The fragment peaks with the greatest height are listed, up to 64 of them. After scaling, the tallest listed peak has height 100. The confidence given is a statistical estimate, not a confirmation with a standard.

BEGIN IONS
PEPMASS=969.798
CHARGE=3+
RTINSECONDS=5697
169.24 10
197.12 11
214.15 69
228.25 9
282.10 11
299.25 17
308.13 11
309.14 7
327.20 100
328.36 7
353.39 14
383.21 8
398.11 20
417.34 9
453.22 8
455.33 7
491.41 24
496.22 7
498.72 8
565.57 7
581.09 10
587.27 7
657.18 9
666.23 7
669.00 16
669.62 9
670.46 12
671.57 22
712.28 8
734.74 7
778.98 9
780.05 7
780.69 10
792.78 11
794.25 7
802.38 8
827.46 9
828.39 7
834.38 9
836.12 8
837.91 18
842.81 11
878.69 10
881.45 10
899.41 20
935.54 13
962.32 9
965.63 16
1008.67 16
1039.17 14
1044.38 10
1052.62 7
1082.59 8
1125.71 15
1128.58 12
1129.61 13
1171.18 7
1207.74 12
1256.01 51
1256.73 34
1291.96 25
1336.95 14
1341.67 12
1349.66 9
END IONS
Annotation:
- y8, 899.41
- y10, 1129.61
- y10²⁺, 565.57
- y12, 1341.67
- y12²⁺, 671.57
- y15²⁺, 792.78
- y16²⁺, 842.81
- y19²⁺, 1008.67
- y21²⁺, 1125.71
- y23²⁺, 1256.01
- b2, 214.15
- b3, 327.20
- b4, 398.11
- b2-NH3, 197.12
- a3, 299.25
Possible identities:
#1 VNLAPYSFFNAVGGEPDMVMFSSSGRK (90%)
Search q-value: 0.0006; Neutral mass: 2906.372 Da; Residues the ladder does not order: V1-N2, P5-Y6, S7-F8, F9-A11, G13-E15, P16-D17, M18-V19, M20-K27

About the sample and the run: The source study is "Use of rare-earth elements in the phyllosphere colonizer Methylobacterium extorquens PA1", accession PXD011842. The sample comes from Methylorubrum extorquens PA1. The sample: strain: PA1; material: bacterial cells. Digestion of the proteins employed trypsin. Instrument used: Orbitrap Fusion. Fragmentation used: HCD. Fragments were measured at unit resolution, so match them within 0.5 m/z.